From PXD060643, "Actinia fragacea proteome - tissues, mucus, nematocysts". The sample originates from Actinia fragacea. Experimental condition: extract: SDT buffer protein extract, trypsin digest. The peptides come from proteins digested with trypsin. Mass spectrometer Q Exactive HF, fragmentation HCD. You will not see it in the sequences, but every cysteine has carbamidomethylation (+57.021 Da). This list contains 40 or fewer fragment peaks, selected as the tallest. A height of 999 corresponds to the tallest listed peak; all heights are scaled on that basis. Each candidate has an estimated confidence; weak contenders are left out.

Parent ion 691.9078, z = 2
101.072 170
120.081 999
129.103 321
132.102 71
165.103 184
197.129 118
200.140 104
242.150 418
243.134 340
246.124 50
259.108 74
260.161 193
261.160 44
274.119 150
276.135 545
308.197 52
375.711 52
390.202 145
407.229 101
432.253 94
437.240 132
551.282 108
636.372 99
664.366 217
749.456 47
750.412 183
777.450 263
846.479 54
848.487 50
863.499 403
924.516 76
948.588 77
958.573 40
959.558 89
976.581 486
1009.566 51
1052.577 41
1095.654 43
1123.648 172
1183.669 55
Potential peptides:
  KAPPLENLIFQI | 99%
Mods: none
Chemical formula: C66H107N15O17
Theoretical neutral mass: 1381.7969 Da
Mass error: +3.0 ppm
Explained intensity: 79%
Bonds covered: 7 of 11
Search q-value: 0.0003
Protein: Tropomyosin-1-like (LOC116306804, A0A6P8J419)
Residues: 209-220
Cleavage: one end was not made by the enzyme
Peak annotations:
- 101.07: Imm-Q
- 120.08: Imm-F
- 132.10: y1
- 200.14: b2
- 242.15: y2-18
- 243.13: y2-17
- 260.16: y2
- 261.16: int IF
- 276.14: int FQ
- 308.20: int PPL
- 375.71: b7^2+
- 390.20: y3-17
- 407.23: y3
- 432.25: b8^2+
- 437.24: int PPLE
- 551.28: int PPLEN
- 636.37: b6
- 664.37: int PPLENL
- 750.41: b7
- 846.48: b8-17
- 863.50: b8
- 948.59: a9
- 958.57: b9-18
- 959.56: b9-17
- 976.58: b9
- 1095.65: a10
- 1123.65: b10
- 1183.67: y10